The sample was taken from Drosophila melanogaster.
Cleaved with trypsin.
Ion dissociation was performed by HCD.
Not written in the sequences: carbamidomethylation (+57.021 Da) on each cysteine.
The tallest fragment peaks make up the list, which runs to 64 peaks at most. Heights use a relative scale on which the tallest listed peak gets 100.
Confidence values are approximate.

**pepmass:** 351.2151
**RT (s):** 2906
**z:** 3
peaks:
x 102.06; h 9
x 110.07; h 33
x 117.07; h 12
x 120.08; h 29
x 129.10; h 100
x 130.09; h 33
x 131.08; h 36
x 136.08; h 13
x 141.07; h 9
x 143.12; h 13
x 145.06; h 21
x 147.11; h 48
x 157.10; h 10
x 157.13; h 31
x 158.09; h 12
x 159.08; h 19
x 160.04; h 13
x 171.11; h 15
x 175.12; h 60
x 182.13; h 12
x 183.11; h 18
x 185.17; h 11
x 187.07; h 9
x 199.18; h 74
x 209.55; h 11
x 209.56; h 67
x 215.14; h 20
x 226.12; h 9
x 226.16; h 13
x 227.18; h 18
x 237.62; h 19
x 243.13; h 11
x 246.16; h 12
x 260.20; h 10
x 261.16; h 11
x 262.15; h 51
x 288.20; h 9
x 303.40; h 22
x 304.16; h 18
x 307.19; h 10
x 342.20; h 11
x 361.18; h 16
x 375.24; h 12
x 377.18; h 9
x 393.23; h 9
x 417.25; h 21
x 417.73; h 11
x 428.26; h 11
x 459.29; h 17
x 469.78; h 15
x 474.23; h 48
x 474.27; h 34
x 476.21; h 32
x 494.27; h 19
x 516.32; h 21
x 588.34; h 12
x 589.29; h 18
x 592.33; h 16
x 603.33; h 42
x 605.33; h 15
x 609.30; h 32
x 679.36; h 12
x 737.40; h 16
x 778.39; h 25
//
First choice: LGDKQHLIK 90%
Chemical formula: C47H82N14O13 | Error: +4.6 ppm | Bond coverage: 5 of 8 | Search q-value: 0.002 | Protein match: Ubiquinone biosynthesis monooxygenase COQ6, mitochondrial (Coq6, Q9VMQ5) | Taxon: Drosophila melanogaster | Order not fixed by the main ion series: D3-H6
Marked peaks: 110.07 [immonium H] | 129.10 [y_1-H2O] | 130.09 [y_1-NH3] | 143.12 [a_2] | 147.11 [y_1] | 171.11 [b_2] | 260.20 [y_2] | 375.24 [y_6-NH3++] | 469.78 [y_8++] | 679.36 [b_6]
Likely interfering peptide: SGAPKDTFAR, charge 3, m/z 350.52; its peaks: 145.06 [b_2] | 175.12 [y_1] | 246.16 [y_2] | 393.23 [y_3] | 494.27 [y_4] | 609.30 [y_5] | 737.40 [y_6]